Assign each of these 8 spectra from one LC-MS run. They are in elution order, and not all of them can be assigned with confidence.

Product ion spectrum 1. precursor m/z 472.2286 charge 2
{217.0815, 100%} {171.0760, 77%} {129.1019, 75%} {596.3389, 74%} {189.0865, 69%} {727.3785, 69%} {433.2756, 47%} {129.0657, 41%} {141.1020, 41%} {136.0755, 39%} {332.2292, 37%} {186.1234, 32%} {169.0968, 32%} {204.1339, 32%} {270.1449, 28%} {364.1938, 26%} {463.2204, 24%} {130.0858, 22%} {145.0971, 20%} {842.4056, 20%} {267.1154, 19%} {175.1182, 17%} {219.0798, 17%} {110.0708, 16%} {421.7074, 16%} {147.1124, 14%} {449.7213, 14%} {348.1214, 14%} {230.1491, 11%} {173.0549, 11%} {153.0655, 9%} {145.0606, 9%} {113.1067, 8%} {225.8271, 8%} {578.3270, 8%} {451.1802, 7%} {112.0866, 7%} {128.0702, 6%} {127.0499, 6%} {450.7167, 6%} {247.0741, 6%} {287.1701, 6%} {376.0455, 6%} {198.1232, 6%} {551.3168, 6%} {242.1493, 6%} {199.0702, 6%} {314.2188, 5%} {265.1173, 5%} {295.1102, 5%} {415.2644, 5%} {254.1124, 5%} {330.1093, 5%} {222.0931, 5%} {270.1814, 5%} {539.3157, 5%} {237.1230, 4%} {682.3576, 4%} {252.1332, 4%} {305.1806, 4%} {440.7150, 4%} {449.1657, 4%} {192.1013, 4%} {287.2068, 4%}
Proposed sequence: TDMYTK[Carbamidomethyl]K
Confidence: fair, 75%
Neutral mass: 942.443 Da
Explained peaks:
- y1-H2O, 129.1019
- y1-NH3, 130.0858
- immonium Y, 136.0755
- y1, 147.1124
- a2, 189.0865
- b2-H2O, 199.0702
- b2, 217.0815
- DM-CO internal, 219.0798
- YT-CO internal, 237.1230
- DM internal, 247.0741
- YT internal, 265.1173
- MY-CO internal, 267.1154
- TK[Carbamidomethyl] internal, 287.1701
- MY internal, 295.1102
- y2-H2O, 314.2188
- b3-H2O, 330.1093
- y2, 332.2292
- b3, 348.1214
- y5 2+, 364.1938
- y3-H2O, 415.2644
- y6 2+, 421.7074
- y3, 433.2756
- precursor-H2O 2+, 463.2204
- y4-H2O, 578.3270
- y4, 596.3389
- y5, 727.3785
- y6, 842.4056

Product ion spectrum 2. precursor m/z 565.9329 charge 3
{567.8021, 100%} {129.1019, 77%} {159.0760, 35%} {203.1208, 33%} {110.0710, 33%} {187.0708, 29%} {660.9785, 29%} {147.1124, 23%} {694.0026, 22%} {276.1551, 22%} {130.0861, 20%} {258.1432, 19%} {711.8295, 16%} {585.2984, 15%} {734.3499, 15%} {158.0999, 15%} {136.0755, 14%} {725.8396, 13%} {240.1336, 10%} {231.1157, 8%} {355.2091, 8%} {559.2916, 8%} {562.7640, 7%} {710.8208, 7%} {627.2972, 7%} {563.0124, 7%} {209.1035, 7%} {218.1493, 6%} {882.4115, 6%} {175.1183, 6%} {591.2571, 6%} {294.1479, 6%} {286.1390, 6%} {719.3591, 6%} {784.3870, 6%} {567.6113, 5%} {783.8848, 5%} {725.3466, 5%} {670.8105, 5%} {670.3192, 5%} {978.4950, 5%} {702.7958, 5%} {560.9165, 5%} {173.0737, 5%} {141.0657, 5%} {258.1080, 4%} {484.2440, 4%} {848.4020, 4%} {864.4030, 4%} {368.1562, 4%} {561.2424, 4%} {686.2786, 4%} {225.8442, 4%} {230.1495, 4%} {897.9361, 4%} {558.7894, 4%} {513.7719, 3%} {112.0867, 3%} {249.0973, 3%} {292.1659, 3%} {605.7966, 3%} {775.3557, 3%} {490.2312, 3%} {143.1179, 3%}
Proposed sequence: no reliable match
Neutral mass: 1694.777 Da

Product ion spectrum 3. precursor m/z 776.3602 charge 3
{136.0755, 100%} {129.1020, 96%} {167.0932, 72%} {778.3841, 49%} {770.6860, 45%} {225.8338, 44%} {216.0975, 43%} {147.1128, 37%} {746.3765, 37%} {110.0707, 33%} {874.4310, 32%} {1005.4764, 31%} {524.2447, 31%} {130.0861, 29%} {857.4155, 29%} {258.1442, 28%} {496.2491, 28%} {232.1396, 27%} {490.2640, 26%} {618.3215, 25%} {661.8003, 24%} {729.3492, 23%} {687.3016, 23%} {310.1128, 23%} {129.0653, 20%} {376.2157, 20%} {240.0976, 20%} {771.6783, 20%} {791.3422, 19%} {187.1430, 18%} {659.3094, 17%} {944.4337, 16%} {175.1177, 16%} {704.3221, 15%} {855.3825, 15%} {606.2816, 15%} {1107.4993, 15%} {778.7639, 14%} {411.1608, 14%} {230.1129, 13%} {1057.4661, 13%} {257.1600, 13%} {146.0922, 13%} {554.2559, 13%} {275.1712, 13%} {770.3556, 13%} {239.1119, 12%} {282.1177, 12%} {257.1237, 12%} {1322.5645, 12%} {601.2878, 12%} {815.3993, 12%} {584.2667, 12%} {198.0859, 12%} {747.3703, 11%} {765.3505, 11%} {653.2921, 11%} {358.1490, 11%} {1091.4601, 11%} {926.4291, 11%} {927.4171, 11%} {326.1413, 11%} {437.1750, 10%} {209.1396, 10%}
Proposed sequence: [Carbamidomethyl]-ITDHYKEYSQMQQQNTQK
Confidence: tentative, 55%
Close rivals: ITDH[Carbamidomethyl]YKEYSQMQQQNTQK [speculative, 15%]
The fragments leave the site open.
Neutral mass: 2326.059 Da
Explained peaks under the best match:
- immonium H, 110.0707
- y1-H2O, 129.1020
- y1-NH3, 130.0861
- immonium Y, 136.0755
- y1, 147.1128
- SQ-H2O internal, 198.0859
- SQ internal, 216.0975
- TQ internal, 230.1129
- QQ internal, 257.1237
- y2-H2O, 257.1600
- y2-NH3, 258.1442
- y2, 275.1712
- y3, 376.2157
- y4, 490.2640
- a4, 496.2491
- b4, 524.2447
- b8 2+, 554.2559
- YKEY internal, 584.2667
- y5-NH3, 601.2878
- y5, 618.3215
- b10-NH3 2+, 653.2921
- a5, 659.3094
- b10 2+, 661.8003
- b5, 687.3016
- y6-NH3, 729.3492
- y6, 746.3765
- precursor-H2O 3+, 770.3556
- precursor-NH3 3+, 770.6860
- b12 2+, 791.3422
- b6, 815.3993
- b13 2+, 855.3825
- y7-NH3, 857.4155
- y7, 874.4310
- b7-H2O, 926.4291
- b7-NH3, 927.4171
- b7, 944.4337
- y8, 1005.4764
- b8, 1107.4993

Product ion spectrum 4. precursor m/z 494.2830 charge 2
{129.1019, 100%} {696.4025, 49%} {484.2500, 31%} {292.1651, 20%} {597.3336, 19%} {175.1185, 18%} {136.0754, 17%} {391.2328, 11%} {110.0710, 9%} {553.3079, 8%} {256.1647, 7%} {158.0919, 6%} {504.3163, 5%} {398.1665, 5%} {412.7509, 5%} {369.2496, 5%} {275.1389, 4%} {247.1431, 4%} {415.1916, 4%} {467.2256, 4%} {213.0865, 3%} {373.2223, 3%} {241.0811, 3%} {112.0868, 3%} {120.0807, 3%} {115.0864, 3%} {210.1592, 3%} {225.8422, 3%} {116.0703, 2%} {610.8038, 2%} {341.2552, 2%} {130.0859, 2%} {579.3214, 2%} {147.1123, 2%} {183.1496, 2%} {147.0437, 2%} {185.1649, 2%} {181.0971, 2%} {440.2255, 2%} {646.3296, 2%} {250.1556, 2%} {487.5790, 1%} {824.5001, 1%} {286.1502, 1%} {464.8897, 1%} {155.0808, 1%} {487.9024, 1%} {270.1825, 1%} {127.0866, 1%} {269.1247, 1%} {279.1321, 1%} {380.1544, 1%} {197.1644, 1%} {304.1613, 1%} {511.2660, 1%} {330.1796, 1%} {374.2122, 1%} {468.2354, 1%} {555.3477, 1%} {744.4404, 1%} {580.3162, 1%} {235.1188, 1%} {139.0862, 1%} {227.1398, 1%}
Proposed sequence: YKVLPT[Dehydrated]ER
Confidence: tentative, 50%
Close rivals: YKVLPTE[Dehydrated]R [tentative, 40%]
The fragments leave the site open.
Neutral mass: 986.551 Da
Explained peaks under the best match:
- immonium R-NH3, 112.0868
- immonium Y, 136.0754
- y1-NH3, 158.0919
- y1, 175.1185
- PT[Dehydrated] internal, 181.0971
- T[Dehydrated]E internal, 213.0865
- b2-NH3, 275.1389
- y2-H2O, 286.1502
- b2, 292.1651
- y2, 304.1613
- KVL internal, 341.2552
- b3-H2O, 373.2223
- b3, 391.2328
- y7 2+, 412.7509
- y4-NH3, 467.2256
- y4, 484.2500
- b4, 504.3163
- y5-H2O, 579.3214
- y5, 597.3336
- y6, 696.4025
- y7, 824.5001

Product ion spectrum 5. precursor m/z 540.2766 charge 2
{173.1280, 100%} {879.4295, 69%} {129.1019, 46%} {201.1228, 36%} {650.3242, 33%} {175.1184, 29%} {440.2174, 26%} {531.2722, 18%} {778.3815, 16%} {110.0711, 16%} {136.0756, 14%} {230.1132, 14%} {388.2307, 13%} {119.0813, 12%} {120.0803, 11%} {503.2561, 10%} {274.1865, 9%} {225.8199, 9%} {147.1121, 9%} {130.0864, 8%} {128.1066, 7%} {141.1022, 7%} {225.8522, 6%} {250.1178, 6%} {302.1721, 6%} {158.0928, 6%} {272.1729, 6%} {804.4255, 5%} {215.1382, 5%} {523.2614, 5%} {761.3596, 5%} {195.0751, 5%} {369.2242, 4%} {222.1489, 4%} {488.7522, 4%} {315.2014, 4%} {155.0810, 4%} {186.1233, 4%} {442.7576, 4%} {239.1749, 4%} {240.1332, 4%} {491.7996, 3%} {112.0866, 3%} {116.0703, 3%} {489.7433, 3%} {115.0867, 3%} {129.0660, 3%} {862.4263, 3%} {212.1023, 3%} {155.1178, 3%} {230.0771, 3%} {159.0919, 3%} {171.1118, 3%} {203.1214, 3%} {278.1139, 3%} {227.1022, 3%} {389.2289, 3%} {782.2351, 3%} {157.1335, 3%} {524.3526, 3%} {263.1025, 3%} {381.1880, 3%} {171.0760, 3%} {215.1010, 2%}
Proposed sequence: TVTQFDNVR
Confidence: firm, 99%
Explained intensity: 62%
Cleavages seen: 7 of 8
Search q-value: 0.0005
Neutral mass: 1078.539 Da
Specificity: one end was not made by the enzyme
Explained peaks:
- immonium R-NH3, 112.0866
- immonium F, 120.0803
- y1-NH3, 158.0928
- a2, 173.1280
- y1, 175.1184
- b2, 201.1228
- TQ-H2O internal, 212.1023
- DN internal, 230.0771
- TQ internal, 230.1132
- FD internal, 263.1025
- y2, 274.1865
- b3, 302.1721
- y3, 388.2307
- y7 2+, 440.2174
- y4, 503.2561
- precursor-H2O 2+, 531.2722
- y5, 650.3242
- y6-NH3, 761.3596
- y6, 778.3815
- y7, 879.4295

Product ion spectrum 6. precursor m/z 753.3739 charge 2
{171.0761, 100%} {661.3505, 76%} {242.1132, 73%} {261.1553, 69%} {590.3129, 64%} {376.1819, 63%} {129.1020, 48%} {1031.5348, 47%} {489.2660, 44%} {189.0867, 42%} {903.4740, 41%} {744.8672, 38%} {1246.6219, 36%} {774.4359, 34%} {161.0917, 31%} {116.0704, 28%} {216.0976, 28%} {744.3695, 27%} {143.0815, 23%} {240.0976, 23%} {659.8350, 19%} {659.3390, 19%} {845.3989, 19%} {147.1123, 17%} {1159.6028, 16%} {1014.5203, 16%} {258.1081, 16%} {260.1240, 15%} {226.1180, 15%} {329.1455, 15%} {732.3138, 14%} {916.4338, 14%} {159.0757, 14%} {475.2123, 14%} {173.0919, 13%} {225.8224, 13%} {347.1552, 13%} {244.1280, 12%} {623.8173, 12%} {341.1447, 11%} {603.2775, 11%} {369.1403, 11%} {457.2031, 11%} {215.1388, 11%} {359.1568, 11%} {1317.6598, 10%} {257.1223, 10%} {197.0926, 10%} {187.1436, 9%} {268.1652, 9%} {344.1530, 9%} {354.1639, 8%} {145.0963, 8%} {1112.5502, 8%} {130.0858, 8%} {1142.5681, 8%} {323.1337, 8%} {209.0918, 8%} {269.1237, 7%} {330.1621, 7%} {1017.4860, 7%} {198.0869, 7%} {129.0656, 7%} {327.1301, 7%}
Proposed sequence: STASQQEIATLDNK
Confidence: firm, 99%
Explained intensity: 87%
Cleavages seen: 12 of 13
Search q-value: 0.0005
Neutral mass: 1504.733 Da
Specificity: one end was not made by the enzyme
Explained peaks:
- y1-H2O, 129.1020
- y1-NH3, 130.0858
- TA-CO internal, 145.0963
- y1, 147.1123
- AS internal, 159.0757
- a2, 161.0917
- b2-H2O, 171.0761
- TA internal, 173.0919
- TL-CO internal, 187.1436
- b2, 189.0867
- SQ-H2O internal, 198.0869
- TL internal, 215.1388
- SQ internal, 216.0976
- QE-H2O internal, 240.0976
- b3-H2O, 242.1132
- y2-NH3, 244.1280
- QQ internal, 257.1223
- QE internal, 258.1081
- b3, 260.1240
- y2, 261.1553
- b4-H2O, 329.1455
- SQQ internal, 344.1530
- b4, 347.1552
- y3-NH3, 359.1568
- y3, 376.1819
- b5-H2O, 457.2031
- b5, 475.2123
- y4, 489.2660
- y5, 590.3129
- b6, 603.2775
- y11 2+, 623.8173
- y12 2+, 659.3390
- y12 2+ isotope, 659.8350
- y6, 661.3505
- b7, 732.3138
- precursor-H2O 2+, 744.3695
- precursor-NH3 2+, 744.8672
- y7, 774.4359
- b8, 845.3989
- y8, 903.4740
- b9, 916.4338
- b10, 1017.4860
- y9, 1031.5348
- b11-H2O, 1112.5502
- y10-NH3, 1142.5681
- y10, 1159.6028
- y11, 1246.6219
- y12, 1317.6598

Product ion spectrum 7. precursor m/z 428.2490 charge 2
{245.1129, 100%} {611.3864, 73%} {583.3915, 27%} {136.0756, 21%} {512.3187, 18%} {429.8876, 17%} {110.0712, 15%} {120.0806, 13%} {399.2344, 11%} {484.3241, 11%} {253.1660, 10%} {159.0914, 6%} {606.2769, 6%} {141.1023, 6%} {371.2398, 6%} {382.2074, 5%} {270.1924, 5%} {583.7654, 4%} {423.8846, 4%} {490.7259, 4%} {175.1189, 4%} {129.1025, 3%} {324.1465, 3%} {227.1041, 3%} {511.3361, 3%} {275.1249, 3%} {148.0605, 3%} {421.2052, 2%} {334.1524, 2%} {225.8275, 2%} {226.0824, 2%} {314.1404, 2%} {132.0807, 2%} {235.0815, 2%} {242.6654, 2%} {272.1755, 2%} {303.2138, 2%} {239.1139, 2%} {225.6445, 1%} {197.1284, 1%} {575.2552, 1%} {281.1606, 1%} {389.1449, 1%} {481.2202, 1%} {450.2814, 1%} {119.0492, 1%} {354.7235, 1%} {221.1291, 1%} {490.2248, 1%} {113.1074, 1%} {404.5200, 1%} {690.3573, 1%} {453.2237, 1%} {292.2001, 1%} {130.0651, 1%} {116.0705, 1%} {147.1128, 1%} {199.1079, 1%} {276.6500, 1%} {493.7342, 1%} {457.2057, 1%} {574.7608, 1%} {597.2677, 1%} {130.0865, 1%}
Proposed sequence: IRELVPE
Confidence: good, 95%
Explained intensity: 63%
Cleavages seen: 5 of 6
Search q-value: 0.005
Neutral mass: 854.483 Da
Specificity: one end was not made by the enzyme
Explained peaks:
- y1, 148.0605
- VP internal, 197.1284
- y2-H2O, 227.1041
- y2, 245.1129
- b2-NH3, 253.1660
- b2, 270.1924
- b6 2+, 354.7235
- a3, 371.2398
- b3-NH3, 382.2074
- b3, 399.2344
- a4, 484.3241
- b4, 512.3187
- a5, 583.3915
- b5, 611.3864

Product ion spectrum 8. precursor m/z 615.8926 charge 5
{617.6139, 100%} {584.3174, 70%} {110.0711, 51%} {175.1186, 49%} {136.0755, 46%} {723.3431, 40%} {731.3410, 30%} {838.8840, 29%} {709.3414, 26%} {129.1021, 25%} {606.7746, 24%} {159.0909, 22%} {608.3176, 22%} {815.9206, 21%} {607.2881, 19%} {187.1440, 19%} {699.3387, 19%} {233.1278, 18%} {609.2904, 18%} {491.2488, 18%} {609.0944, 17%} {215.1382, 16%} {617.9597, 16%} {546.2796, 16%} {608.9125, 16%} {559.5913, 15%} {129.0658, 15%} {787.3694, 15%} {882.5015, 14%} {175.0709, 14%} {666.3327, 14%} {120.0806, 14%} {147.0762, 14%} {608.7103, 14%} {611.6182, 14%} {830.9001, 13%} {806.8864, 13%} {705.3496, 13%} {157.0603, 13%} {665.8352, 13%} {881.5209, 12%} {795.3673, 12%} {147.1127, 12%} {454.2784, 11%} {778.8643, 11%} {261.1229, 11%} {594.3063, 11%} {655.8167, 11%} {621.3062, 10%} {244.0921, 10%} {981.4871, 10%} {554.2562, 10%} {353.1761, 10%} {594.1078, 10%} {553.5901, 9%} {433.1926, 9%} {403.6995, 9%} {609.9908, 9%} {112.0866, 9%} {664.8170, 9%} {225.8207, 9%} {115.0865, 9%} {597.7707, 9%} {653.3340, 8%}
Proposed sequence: SK[Carbamidomethyl]ASHHIYPYSSSQDDEEWLRPVMR
Confidence: speculative, 15%
Close rivals: SKASH[Carbamidomethyl]HIYPYSSSQDDEEWLRPVMR [speculative, 10%]; SKASHH[Carbamidomethyl]IYPYSSSQDDEEWLRPVMR [speculative, 10%]; [Carbamidomethyl]-SKASHHIYPYSSSQDDEEWLRPVMR [speculative, 5%]
The fragments leave the site open.
Neutral mass: 3074.427 Da
Explained peaks under the best match:
- immonium H, 110.0711
- immonium R-NH3, 112.0866
- immonium Y, 136.0755
- immonium W, 159.0909
- y1, 175.1186
- b6 2+, 353.1761
- ASHH internal, 433.1926
- b8 2+, 491.2488
- y13 3+, 554.2562
- y9 2+, 608.3176
- b10 2+, 621.3062
- b11-H2O 2+, 655.8167
- b11 2+, 664.8170
- y10 2+, 665.8352
- y10 2+ isotope, 666.3327
- b12-H2O 2+, 699.3387
- b6, 705.3496
- y11 2+, 723.3431
- y12-NH3 2+, 778.8643
- y12 2+, 787.3694
- b14-H2O 2+, 806.8864
- y13 2+, 830.9001
- b8, 981.4871

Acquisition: Source species: Homo sapiens. Structural study of the recombinant 13-subunit human PBAF chromatin remodeling complex bound to an in vitro acetylated nucleosome in the ADP-BeF3 state. Cross-linking mass spectrometry of the PBAF-nucleosome complex supported cryo-EM model building; the three runs are repeat injections of one cross-linked sample. Recorded for this sample: strain: Expi293F; material: purified recombinant PBAF complex bound to acetylated nucleosome; treatment: DSS cross-linking with ADP-BeF3. Protease: trypsin. Data were collected with HCD fragmentation on Q Exactive.